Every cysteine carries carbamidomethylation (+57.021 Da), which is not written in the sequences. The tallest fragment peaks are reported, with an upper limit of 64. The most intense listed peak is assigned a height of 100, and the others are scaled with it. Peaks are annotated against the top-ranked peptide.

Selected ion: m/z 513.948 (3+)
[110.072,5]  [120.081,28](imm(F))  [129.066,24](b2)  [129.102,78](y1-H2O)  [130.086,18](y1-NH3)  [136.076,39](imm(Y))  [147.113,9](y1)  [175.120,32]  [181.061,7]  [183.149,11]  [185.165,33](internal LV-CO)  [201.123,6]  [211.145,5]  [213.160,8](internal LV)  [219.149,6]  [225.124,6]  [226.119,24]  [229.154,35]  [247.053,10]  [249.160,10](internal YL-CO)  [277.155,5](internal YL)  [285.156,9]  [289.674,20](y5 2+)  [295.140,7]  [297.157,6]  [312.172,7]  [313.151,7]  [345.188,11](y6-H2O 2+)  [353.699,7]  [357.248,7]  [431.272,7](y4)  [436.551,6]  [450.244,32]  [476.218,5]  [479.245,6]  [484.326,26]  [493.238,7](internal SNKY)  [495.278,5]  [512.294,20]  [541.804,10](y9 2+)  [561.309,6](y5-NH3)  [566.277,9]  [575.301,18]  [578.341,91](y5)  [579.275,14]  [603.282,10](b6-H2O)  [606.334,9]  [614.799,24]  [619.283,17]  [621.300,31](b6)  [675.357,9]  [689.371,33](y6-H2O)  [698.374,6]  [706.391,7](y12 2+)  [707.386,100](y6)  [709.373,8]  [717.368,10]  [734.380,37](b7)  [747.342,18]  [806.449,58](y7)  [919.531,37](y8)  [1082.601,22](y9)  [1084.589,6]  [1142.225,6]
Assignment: GASNKYLVEFRAGK
Certainty: 99%
Theoretical neutral mass: 1538.8205 Da; Explained intensity: 62%; Species: Homo sapiens

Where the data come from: This one is from Homo sapiens. Cleavage enzyme: trypsin. Dissociation method: HCD.